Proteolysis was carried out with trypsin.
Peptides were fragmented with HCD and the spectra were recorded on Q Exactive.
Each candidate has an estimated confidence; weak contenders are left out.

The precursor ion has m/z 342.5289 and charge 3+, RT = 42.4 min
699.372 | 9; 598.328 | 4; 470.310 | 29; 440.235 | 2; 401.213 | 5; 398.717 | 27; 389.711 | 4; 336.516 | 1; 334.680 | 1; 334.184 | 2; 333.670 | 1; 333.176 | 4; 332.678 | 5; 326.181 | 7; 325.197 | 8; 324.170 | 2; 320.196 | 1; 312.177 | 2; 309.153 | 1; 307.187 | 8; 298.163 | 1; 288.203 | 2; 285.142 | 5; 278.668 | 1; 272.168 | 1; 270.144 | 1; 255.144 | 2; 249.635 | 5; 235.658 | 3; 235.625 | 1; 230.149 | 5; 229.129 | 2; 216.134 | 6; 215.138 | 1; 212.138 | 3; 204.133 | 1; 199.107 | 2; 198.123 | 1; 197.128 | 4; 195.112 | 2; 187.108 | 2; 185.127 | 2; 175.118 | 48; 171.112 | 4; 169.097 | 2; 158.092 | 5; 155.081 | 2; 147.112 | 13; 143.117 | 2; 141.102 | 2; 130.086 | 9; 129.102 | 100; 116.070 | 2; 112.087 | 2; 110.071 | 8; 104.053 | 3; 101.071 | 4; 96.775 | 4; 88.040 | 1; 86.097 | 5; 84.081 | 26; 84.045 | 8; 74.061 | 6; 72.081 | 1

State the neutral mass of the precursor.
1024.565 Da, found by subtracting 1.00728 from the m/z and multiplying the difference by 3.

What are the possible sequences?
1. TKPTQHSVK	98%

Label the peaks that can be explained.
147.112: y1; 74.061: y1²⁺; 598.328: y5; 699.372: y6; 398.717: y7²⁺; 230.149: b2; 440.235: b8²⁺; 129.102: y1-H2O; 130.086: y1-NH3; 389.711: y7-H2O²⁺; 212.138: b2-H2O; 270.144: b5-NH3²⁺; 72.081: imm(V); 84.045: imm(Q-NH3); 84.081: imm(K-NH3); 101.071: imm(Q); 110.071: imm(H)

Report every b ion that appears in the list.
b2 and b8.

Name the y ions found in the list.
y1, y5, y6 and y7.

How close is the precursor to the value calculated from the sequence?
By calculation the m/z is 342.5295, which means an error of -1.6 ppm.

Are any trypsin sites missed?
There are none.